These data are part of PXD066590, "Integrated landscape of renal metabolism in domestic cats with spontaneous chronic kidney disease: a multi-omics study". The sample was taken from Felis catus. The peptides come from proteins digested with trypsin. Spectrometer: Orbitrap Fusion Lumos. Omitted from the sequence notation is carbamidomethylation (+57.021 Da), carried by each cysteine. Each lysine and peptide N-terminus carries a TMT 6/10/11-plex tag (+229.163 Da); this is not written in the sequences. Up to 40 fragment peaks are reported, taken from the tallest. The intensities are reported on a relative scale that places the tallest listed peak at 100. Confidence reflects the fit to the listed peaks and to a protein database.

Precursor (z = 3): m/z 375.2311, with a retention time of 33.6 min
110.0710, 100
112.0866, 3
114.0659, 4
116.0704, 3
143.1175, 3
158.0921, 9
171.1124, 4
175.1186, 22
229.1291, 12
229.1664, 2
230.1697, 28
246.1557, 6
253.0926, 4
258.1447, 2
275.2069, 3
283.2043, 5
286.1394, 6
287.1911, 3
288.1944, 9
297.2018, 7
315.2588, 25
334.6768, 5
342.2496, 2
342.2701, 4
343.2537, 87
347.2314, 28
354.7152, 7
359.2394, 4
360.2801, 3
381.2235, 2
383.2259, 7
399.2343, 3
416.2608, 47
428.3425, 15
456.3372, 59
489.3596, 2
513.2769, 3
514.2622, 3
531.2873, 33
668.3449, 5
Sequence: LIHDGLAR, confident
Modified residues: only the fixed ones
Molecular formula: C47[13C]4H87N14[15N]O13
Mass error: +0.2 ppm
Matched intensity: 89%
Backbone bonds with an ion: 7 of 7
Source protein: 40S ribosomal protein S12 (RPS12, A0ABI7X6L4)
Species: Felis catus
Residues the ladder does not order: none
Assignments: y1+ +R at 175.1186, y2+ +A at 246.1557, y3+ +L at 359.2394, y4+ +G at 416.2608, y5+ +D at 531.2873, y6+ +H at 668.3449, y6++ at 334.6768, b1+ +L at 343.2537, b2+ +I at 456.3372, b3++ +H at 297.2018, b4++ +D at 354.7152, b5++ +G at 383.2259, y1-NH3+ at 158.0921, y2-NH3+ at 229.1291, y4-NH3+ at 399.2343, y5-H2O+ at 513.2769, y5-NH3+ at 514.2622, b3-H2O++ at 288.1944, a1+ at 315.2588, a2+ at 428.3425, int(GL-CO) at 143.1175, int(GL) at 171.1124, int(HD) at 253.0926, int(DGL) at 286.1394, Imm-H at 110.0710, Imm-R-NH3 at 112.0866, intact tag at 230.1697